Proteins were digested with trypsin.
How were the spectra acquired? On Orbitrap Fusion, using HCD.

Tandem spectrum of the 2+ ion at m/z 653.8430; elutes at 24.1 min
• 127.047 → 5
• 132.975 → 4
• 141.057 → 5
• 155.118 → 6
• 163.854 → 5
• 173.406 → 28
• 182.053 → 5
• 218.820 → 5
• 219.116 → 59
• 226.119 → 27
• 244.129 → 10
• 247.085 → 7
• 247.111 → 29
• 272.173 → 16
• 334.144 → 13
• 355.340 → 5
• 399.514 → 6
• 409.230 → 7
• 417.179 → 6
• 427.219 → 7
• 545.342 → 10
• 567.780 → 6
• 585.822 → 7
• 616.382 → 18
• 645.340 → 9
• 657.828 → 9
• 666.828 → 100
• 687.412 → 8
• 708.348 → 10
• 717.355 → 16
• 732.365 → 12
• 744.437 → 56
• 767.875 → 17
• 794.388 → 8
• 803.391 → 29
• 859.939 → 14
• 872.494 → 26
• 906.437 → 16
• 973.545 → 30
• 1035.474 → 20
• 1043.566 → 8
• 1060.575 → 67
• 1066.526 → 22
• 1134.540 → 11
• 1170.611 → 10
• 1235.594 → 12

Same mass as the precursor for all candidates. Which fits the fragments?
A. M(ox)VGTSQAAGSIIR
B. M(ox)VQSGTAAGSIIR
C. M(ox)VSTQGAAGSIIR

C; M(ox)VSTQGAAGSIIR. Match counts for b and y ions: 5 for A, 5 for B and 9 for C.

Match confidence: 99%
Ions assigned: 219.116 -> a2, 247.111 -> b2, 334.144 -> b3, 417.179 -> b4-H2O, 545.342 -> y5, 616.382 -> y6, 687.412 -> y7, 744.437 -> y8, 872.494 -> y9, 973.545 -> y10, 1060.575 -> y11